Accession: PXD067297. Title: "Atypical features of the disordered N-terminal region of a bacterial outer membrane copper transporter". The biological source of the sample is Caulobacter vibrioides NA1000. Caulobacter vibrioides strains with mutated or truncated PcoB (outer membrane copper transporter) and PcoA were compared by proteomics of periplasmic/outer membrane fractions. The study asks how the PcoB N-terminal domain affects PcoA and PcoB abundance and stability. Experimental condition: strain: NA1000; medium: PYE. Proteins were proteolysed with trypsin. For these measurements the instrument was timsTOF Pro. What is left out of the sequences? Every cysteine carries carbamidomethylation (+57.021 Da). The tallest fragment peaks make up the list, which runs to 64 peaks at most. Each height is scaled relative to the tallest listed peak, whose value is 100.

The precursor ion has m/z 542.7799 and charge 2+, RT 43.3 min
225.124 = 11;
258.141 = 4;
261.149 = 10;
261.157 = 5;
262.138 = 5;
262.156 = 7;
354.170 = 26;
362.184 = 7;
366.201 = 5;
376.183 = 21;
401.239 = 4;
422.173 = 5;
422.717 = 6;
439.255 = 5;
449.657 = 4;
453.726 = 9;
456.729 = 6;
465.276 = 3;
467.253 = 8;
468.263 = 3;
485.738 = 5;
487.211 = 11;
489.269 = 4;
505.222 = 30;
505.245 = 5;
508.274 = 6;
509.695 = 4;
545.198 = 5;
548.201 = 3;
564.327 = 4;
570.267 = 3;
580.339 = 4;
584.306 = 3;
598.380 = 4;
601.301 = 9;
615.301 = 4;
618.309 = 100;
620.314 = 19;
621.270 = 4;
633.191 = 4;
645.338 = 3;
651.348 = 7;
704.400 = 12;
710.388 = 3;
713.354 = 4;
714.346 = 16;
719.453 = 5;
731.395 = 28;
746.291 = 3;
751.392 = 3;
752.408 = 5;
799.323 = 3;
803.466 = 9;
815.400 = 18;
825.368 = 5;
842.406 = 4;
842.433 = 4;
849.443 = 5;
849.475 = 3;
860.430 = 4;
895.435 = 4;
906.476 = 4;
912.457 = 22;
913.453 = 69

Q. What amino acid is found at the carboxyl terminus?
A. K, that is, lysine.

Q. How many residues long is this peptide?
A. The peptide is 10 residues long.

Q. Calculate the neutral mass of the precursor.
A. Computed: 1083.545 Da. Method: (m/z − 1.00728) × 2.

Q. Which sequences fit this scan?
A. (pyro)-QIEILEDGGK 99%

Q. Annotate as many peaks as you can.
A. b2 at 225.124, y3 at 261.157, b3 at 354.170, y7++ at 366.201, y4 at 376.183, a4 at 439.255, b4 at 467.253, y5-H2O at 487.211, y5 at 505.222, b5 at 580.339, y6 at 618.309, y7 at 731.395, y8-H2O at 842.433, y8 at 860.430

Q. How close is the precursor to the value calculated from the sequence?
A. Compared with the calculated m/z (542.7797), the error amounts to +0.4 ppm.

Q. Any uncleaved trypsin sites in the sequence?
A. None present.

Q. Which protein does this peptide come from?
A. Aspartyl/glutamyl-tRNA(Asn/Gln) amidotransferase subunit B (gatB, Q9A5L1), residues 256 to 265.

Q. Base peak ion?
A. The m/z 618.309 peak is y6, meaning the last 6 residues (LEDGGK), charge 1+.